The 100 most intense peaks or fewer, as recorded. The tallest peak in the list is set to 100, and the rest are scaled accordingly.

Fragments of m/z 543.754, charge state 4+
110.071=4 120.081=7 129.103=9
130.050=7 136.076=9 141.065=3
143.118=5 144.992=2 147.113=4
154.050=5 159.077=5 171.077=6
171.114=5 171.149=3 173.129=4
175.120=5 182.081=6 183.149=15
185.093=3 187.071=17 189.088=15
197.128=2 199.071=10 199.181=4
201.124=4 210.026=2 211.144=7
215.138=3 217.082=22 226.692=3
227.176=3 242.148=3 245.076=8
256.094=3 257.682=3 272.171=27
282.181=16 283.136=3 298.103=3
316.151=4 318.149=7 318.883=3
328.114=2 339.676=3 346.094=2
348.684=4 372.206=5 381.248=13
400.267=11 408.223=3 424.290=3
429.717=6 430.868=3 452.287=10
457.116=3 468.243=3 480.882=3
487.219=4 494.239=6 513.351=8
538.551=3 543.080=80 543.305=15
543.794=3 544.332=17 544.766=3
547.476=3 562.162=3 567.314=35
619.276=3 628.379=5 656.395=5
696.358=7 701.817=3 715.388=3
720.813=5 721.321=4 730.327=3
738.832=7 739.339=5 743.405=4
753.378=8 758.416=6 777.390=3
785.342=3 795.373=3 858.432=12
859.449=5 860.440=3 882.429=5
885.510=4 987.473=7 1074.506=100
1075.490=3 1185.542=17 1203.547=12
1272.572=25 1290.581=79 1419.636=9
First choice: PIAVADEGESESEDDDLKPR (very high)
Modified residues: none | Calculated monoisotopic mass: 2170.9866 Da | Bonds covered: 18 of 19 | Species: Homo sapiens | Specificity: one end was not made by the enzyme
Labelled peaks: y9 1074.506 | y11 1290.581 | b6 567.314 | y2 272.171 | y11-H2O 1272.572 | int ES 217.082 | int AD 187.071 | b3 282.181 | int ES-CO 189.088 | a2 183.149 | b4 381.248 | y10 1203.547 | y7 858.432 | y3 400.267 | b5 452.287 | int ES-H2O 199.071 | y12 1419.636 | b8 753.378 | y4 513.351 | int DE 245.076 | b2 211.144 | y13²⁺ 738.832 | y8 987.473 | b7 696.358 | y7²⁺ 429.717 | y8²⁺ 494.239 | y1 175.120 | y5 628.379 | int AV-CO 143.118 | y6²⁺ 372.206 | int AV 171.114 | y13²⁺ isotope 739.339 | int AD-CO 159.077 | b9 882.429 | y6 743.405 | int AVA 242.148 | a5 424.290 | y11³⁺ 430.868

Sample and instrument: Source species: Homo sapiens. Sample details: material: cell lysate immunoprecipitate; genotype: USP20-Flag overexpression; treatment: anti-Flag (USP20-Flag) pull-down. The protease here was trypsin. The data come from Orbitrap Exploris 480. Fragment m/z values are singly charged equivalents where a charge could be assigned, and as recorded otherwise.